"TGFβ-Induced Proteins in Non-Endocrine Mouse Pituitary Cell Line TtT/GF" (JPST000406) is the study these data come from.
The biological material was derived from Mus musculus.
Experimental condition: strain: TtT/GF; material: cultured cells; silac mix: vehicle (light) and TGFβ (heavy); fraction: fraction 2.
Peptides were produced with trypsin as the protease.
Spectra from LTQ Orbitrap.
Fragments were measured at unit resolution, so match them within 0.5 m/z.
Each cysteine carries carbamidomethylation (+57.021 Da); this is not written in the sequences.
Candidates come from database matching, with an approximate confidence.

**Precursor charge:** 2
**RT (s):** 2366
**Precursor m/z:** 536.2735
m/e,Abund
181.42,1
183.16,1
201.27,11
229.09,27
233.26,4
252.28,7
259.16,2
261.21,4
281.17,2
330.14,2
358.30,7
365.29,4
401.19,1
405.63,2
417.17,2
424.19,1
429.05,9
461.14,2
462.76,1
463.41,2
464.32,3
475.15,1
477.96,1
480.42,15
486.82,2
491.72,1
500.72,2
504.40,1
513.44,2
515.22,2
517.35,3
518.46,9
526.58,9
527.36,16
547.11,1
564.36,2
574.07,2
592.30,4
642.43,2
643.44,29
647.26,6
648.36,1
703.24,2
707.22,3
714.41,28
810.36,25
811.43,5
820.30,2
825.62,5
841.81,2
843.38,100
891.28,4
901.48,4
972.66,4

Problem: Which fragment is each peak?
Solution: 252.28 (y2); 365.29 (y3); 480.42 (y4); 643.44 (y5); 714.41 (y6); 843.38 (y7); 972.66 (y8); 229.09 (b2); 358.30 (b3); 429.05 (b4); 592.30 (b5); 707.22 (b6); 820.30 (b7); 891.28 (b8); 825.62 (y7-H2O); 201.27 (a2); 564.36 (a5); 527.36 (prec-H2O++)

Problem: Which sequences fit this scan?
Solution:
1. VEEAYDLAR[+6.0201], 0.99

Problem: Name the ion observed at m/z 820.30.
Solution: The ion at m/z 820.30 is b7, corresponding to the first 7 residues (VEEAYDL), charge 1+.

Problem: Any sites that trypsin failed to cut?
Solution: No.

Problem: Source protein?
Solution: Proteasome subunit beta type-5 (Psmb5, O55234), residues 208 to 216.

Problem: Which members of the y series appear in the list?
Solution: y2, y3, y4, y5, y6, y7 and y8.